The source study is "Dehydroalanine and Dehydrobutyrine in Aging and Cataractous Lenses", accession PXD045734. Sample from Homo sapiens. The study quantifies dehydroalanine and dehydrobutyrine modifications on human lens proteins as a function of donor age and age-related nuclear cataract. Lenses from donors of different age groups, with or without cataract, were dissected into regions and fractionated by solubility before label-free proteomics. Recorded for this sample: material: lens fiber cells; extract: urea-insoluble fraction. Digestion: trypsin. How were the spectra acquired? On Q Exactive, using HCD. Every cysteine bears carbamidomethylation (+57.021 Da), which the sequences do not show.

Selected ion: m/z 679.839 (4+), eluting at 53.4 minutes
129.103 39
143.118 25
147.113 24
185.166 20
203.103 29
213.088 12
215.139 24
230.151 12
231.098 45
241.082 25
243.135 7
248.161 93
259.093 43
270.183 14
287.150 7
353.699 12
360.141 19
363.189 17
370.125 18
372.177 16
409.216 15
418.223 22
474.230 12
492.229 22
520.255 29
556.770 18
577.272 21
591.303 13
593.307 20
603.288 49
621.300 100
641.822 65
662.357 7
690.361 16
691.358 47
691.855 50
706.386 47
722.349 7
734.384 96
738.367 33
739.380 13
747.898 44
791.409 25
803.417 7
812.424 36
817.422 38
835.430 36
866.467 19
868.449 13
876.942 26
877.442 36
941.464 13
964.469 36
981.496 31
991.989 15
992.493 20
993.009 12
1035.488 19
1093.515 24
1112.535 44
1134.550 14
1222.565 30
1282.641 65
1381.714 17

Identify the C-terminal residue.
K (lysine).

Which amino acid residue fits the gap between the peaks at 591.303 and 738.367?
gap=147.064; residue=phenylalanine (F); residue mass=147.068

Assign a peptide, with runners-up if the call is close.
* FRSETITEEELVGLMN[+0.9840]KFVEDTK (0.99)

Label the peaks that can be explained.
[(147.11, "y1+"), (248.16, "y2+"), (363.19, "y3+"), (492.23, "y4+"), (591.30, "y5+"), (738.37, "y6+"), (866.47, "y7+"), (981.50, "y8+"), (1112.54, "y9+"), (556.77, "y9++"), (409.22, "y10+++"), (1282.64, "y11+"), (641.82, "y11++"), (1381.71, "y12+"), (691.36, "y12++"), (747.90, "y13++"), (812.42, "y14++"), (876.94, "y15++"), (941.46, "y16++"), (991.99, "y17++"), (520.26, "b4+"), (621.30, "b5+"), (734.38, "b6+"), (835.43, "b7+"), (418.22, "b7++"), (964.47, "b8+"), (1093.52, "b9+"), (1222.57, "b10+"), (868.45, "b15++"), (129.10, "y1-H2O+"), (230.15, "y2-H2O+"), (739.38, "y13-NH3++"), (803.42, "y14-H2O++"), (287.15, "b2-NH3+"), (603.29, "b5-H2O+"), (817.42, "b7-H2O+"), (474.23, "b8-NH3++"), (593.31, "a5+"), (706.39, "a6+"), (203.10, "internal-ET-CO"), (213.09, "internal-ET-H2O"), (215.14, "internal-TI"), (231.10, "internal-ET"), (241.08, "internal-EE-H2O"), (243.14, "internal-EL"), (259.09, "internal-EE"), (270.18, "internal-LVG"), (360.14, "internal-TEE"), (372.18, "internal-EEL"), (691.86, "y12++ iso1"), (877.44, "y15++ iso1"), (992.49, "y17++ iso1")]

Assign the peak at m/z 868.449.
m/z 868.449 represents b15++, namely the first 15 residues (FRSETITEEELVGLM), charge 2+.